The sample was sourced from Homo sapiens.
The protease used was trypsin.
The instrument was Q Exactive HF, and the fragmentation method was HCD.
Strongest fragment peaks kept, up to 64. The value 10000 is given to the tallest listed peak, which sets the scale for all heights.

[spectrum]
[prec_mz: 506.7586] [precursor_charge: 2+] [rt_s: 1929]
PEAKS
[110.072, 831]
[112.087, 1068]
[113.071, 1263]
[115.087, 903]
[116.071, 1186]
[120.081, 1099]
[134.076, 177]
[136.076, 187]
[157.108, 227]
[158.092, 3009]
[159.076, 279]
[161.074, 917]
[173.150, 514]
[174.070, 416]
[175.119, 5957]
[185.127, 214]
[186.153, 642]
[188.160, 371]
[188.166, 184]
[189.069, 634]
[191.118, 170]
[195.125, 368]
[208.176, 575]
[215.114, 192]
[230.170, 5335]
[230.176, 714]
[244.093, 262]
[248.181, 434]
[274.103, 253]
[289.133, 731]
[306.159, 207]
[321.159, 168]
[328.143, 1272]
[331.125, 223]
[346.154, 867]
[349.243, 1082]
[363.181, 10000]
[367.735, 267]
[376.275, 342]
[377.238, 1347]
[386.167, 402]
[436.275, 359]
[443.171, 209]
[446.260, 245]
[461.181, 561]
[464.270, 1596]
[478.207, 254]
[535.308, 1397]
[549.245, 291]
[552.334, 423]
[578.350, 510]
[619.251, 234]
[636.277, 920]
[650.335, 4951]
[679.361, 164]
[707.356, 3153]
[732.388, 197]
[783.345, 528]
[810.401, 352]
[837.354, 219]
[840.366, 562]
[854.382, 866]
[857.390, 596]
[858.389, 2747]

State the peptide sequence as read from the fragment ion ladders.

With m/z 506.7586 and charge 2+, the precursor has a neutral mass of 1011.503 Da.

y ions: C-terminus first, starting mass water plus a proton (19.018):
y1 175.119: +156.101 = R
y2 306.159: +131.040 = M
y3 363.181: +57.022 = G
y4 478.207: +115.026 = D
y5 549.245: +71.038 = A
y6 636.277: +87.032 = S
Delta (MH+ - last y): 376.23 = F with the terminal +229.16

b ions read from the N-terminal end; the starting point is a proton (1.007):
b1 377.238: +376.231 = F with the terminal +229.16
b2 464.270: +87.032 = S
b3 535.308: +71.038 = A
b4 650.335: +115.027 = D
b5 707.356: +57.021 = G
Step from the last b ion to MH+ less water: 287.14 = maybe M + R, or T + W; order not shown

Result: [TMT6plex]-FSADGMR, 1011.501 Da (calculated).

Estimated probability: 0.99
Peak annotations:
* 112.09 = imm(R-NH3)
* 120.08 = imm(F)
* 157.11 = y1-H2O
* 158.09 = y1-NH3
* 159.08 = int(SA)
* 161.07 = int(GM-CO)
* 175.12 = y1
* 189.07 = int(GM)
* 230.17 = intact tag
* 244.09 = int(ADG)
* 274.10 = int(SAD)
* 289.13 = y2-NH3
* 306.16 = y2
* 331.13 = int(SADG)
* 346.15 = y3-NH3
* 349.24 = a1
* 363.18 = y3
* 377.24 = b1
* 436.28 = a2
* 446.26 = b2-H2O
* 461.18 = y4-NH3
* 464.27 = b2
* 478.21 = y4
* 535.31 = b3
* 549.25 = y5
* 619.25 = y6-NH3
* 636.28 = y6
* 650.34 = b4
* 679.36 = a5
* 707.36 = b5